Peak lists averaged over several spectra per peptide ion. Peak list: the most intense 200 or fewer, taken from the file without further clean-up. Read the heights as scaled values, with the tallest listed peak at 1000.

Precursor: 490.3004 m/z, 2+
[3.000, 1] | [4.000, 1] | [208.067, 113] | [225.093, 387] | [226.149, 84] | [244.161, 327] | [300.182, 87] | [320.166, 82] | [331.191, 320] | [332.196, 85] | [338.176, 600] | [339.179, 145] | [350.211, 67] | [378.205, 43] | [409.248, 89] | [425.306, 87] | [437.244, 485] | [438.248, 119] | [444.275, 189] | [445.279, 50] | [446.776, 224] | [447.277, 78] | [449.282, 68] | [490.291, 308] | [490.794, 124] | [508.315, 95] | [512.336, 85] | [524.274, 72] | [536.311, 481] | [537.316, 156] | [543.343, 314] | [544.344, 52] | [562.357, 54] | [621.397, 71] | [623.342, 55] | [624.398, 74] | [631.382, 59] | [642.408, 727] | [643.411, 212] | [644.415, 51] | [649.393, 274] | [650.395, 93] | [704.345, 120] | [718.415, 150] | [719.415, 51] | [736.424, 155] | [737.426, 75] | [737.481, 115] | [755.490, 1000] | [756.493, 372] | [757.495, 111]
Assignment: SHLVVLSPK
Conf.: very high, 99%
Mods: none | Formula: C45H78N12O12 | Monoisotopic mass: 978.5862 Da
Marked peaks: 244.16 = y(2); 331.19 = y(3); 444.28 = y(4); 543.34 = y(5); 642.41 = y(6); 755.49 = y(7); 446.78 = y(8)^2; 225.09 = b(2); 338.18 = b(3); 437.24 = b(4); 536.31 = b(5); 649.39 = b(6); 736.42 = b(7); 226.15 = y(2)-H2O; 624.40 = y(6)-H2O; 737.48 = y(7)-H2O; 320.17 = b(3)-H2O; 631.38 = b(6)-H2O; 718.42 = b(7)-H2O; 409.25 = a(4); 508.32 = a(5); 621.40 = a(6); 490.29 = prec^2; 300.18 = internal-VLS; 350.21 = internal-HLV; 425.31 = internal-LVVL; 449.28 = internal-HLVV; 332.20 = y(3)+i; 339.18 = b(3)+i; 438.25 = b(4)+i; 445.28 = y(4)+i; 447.28 = y(8)^2+i; 490.79 = prec^2+i; 537.32 = b(5)+i; 544.34 = y(5)+i; 643.41 = y(6)+i; 644.42 = y(6)+2i; 650.40 = b(6)+i; 719.42 = b(7)-H2O+i; 737.43 = b(7)+i; 756.49 = y(7)+i; 757.50 = y(7)+2i

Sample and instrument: Sample from Zea mays. Fragmentation | CID.